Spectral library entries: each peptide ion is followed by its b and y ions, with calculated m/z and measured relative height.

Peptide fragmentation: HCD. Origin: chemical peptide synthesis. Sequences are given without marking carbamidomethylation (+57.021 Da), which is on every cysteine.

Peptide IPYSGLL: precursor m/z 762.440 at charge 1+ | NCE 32
(211.144,62) (b2)
(245.186,4) (y2)
(374.207,29) (b3)
(389.239,9) (y4)
(461.239,28) (b4)
(518.261,96) (b5)
(552.303,8) (y5)
(631.345,41) (b6)
(649.356,100) (y6)

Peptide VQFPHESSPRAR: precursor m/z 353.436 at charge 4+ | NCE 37
(175.119,100) (y1)
(228.134,3) (b2)
(246.156,33) (y2)
(250.159,7) (y4^2+)
(293.675,4) (y5^2+)
(313.830,40) (y8^3+)
(337.191,36) (y6^2+)
(346.181,8) (y9^3+)
(401.712,57) (y7^2+)
(470.241,83) (y8^2+)
(499.310,5) (y4)
(518.768,28) (y9^2+)
(586.342,8) (y5)
(673.374,24) (y6)
(802.417,15) (y7)

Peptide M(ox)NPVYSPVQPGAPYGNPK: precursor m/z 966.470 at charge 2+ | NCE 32
(147.113,2) (y1)
(244.166,14) (y2)
(262.086,53) (b2)
(358.208,3) (y3)
(359.138,16) (b3)
(415.230,8) (y4)
(458.207,38) (b4)
(621.270,11) (b5)
(675.346,57) (y6)
(708.302,8) (b6)
(746.383,6) (y7)
(803.405,7) (y8)
(835.930,3) (y16^2+)
(900.457,100) (y9)
(1028.516,8) (y10)
(1127.584,4) (y11)
(1224.637,58) (y12)
(1311.669,36) (y13)
(1474.733,17) (y14)
(1670.854,5) (y16)

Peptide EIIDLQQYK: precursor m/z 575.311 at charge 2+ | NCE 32
(147.113,9) (y1)
(243.134,34) (b2)
(310.176,16) (y2)
(340.192,1) (y5^2+)
(356.218,1) (b3)
(438.235,18) (y3)
(454.248,7) (y7^2+)
(471.245,4) (b4)
(566.293,21) (y4)
(679.377,45) (y5)
(794.404,100) (y6)
(907.488,63) (y7)
(1020.572,1) (y8)

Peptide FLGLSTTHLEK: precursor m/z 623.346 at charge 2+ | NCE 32
(147.113,6) (y1)
(261.160,35) (b2)
(276.155,5) (y2)
(318.181,40) (b3)
(389.239,6) (y3)
(408.217,4) (y7^2+)
(431.265,1) (b4)
(464.759,3) (y8^2+)
(493.269,11) (y9^2+)
(526.298,14) (y4)
(549.811,10) (y10^2+)
(627.346,9) (y5)
(728.394,13) (y6)
(815.426,52) (y7)
(857.452,4) (b8)
(928.510,10) (y8)
(970.536,2) (b9)
(985.531,100) (y9)
(1098.615,7) (y10)

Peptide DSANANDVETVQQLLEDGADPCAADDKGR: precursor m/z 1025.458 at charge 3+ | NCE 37
(175.119,11) (y1)
(203.066,10) (b2)
(232.140,6) (y2)
(274.103,3) (b3)
(360.235,37) (y3)
(388.146,5) (b4)
(446.701,2) (y8^2+)
(459.183,9) (b5)
(475.262,21) (y4)
(495.227,13) (y9^2+)
(590.289,5) (y5)
(616.770,2) (y12^2+)
(661.326,9) (y6)
(732.363,10) (y7)
(795.347,2) (y15^2+)
(892.394,5) (y8)
(989.447,100) (y9)
(1104.474,7) (y10)
(1175.511,3) (y11)
(1232.532,13) (y12)
(1347.559,8) (y13)
(1476.602,5) (y14)
(1589.686,5) (y15)
(1702.770,3) (y16)

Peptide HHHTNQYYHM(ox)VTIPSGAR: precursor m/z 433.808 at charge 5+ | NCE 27
(175.119,20) (y1)
(206.596,3) (b3^2+)
(244.135,77) (y5^2+)
(246.156,4) (y2)
(257.119,8) (b4^2+)
(275.125,28) (b2)
(303.178,39) (y3)
(314.141,16) (b5^2+)
(378.170,26) (b6^2+)
(390.210,100) (y4)
(406.844,23) (b9^3+)
(412.184,4) (b3)
(455.856,85) (b10^3+)
(459.702,16) (b7^2+)
(487.262,78) (y5)
(488.879,34) (b11^3+)
(513.232,13) (b4)
(522.562,44) (b12^3+)
(541.234,9) (b8^2+)
(609.763,24) (b9^2+)
(683.281,13) (b10^2+)
(732.815,9) (b11^2+)
(783.339,10) (b12^2+)
(918.397,3) (b7)
(1081.460,4) (b8)

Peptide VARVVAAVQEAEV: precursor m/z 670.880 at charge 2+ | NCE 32
(118.086,6) (y1)
(171.113,4) (b2)
(247.129,11) (y2)
(318.166,4) (y3)
(327.214,5) (b3)
(334.216,12) (b7^2+)
(383.750,31) (b8^2+)
(426.282,4) (b4)
(447.209,2) (y4)
(447.780,34) (b9^2+)
(512.301,37) (b10^2+)
(525.351,19) (b5)
(547.819,2) (b11^2+)
(575.267,3) (y5)
(596.388,20) (b6)
(667.425,79) (b7)
(766.493,100) (b8)
(894.552,48) (b9)
(1023.595,41) (b10)
(1094.632,30) (b11)
(1223.674,7) (b12)

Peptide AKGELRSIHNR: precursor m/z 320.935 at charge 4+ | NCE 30
(175.119,31) (y1)
(200.139,3) (b2)
(213.614,29) (y3^2+)
(289.162,55) (y2)
(299.179,25) (y7^3+)
(313.672,4) (y5^2+)
(342.193,6) (y8^3+)
(361.200,46) (y9^3+)
(391.723,15) (y6^2+)
(426.221,47) (y3)
(448.265,79) (y7^2+)
(512.786,19) (y8^2+)
(539.305,6) (y4)
(541.297,100) (y9^2+)
(626.337,19) (y5)

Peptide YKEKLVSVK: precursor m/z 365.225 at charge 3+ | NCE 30
(147.113,100) (y1)
(246.181,23) (y2)
(292.166,17) (b2)
(331.697,12) (b5^2+)
(333.213,69) (y3)
(337.234,5) (y6^2+)
(401.755,5) (y7^2+)
(421.208,13) (b3)
(432.282,50) (y4)
(465.803,25) (y8^2+)
(545.366,24) (y5)
(549.303,12) (b4)
(662.387,5) (b5)
(673.461,12) (y6)
(761.456,4) (b6)
(802.503,10) (y7)
(848.488,4) (b7)

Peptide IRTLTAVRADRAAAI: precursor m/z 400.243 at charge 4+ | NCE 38
(132.102,35) (y1)
(186.124,5) (b3^2+)
(203.139,14) (y2)
(270.192,57) (b2)
(293.190,4) (b5^2+)
(371.240,71) (b3)
(418.586,49) (b11^3+)
(422.243,7) (y8^2+)
(442.265,19) (b12^3+)
(465.944,24) (b13^3+)
(471.778,30) (y9^2+)
(484.324,35) (b4)
(489.623,8) (b14^3+)
(495.627,13) (y14^3+)
(507.296,100) (y10^2+)
(549.325,17) (b10^2+)
(557.820,87) (y11^2+)
(616.341,4) (y6)
(656.409,9) (b6)
(662.894,1) (b12^2+)
(664.886,2) (y13^2+)
(687.378,19) (y7)
(698.413,9) (b13^2+)
(755.477,1) (b7)

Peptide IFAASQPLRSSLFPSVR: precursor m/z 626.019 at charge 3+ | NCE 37
(175.119,17) (y1)
(261.160,20) (b2)
(274.187,2) (y2)
(332.197,5) (b3)
(361.219,1) (y3)
(458.272,10) (y4)
(524.799,1) (y9^2+)
(605.341,4) (y5)
(629.867,14) (y11^2+)
(693.896,4) (y12^2+)
(718.425,3) (y6)
(737.412,20) (y13^2+)
(772.931,31) (y14^2+)
(805.457,3) (y7)
(808.449,100) (y15^2+)
(881.984,37) (y16^2+)
(892.489,6) (y8)
(1158.627,6) (b11)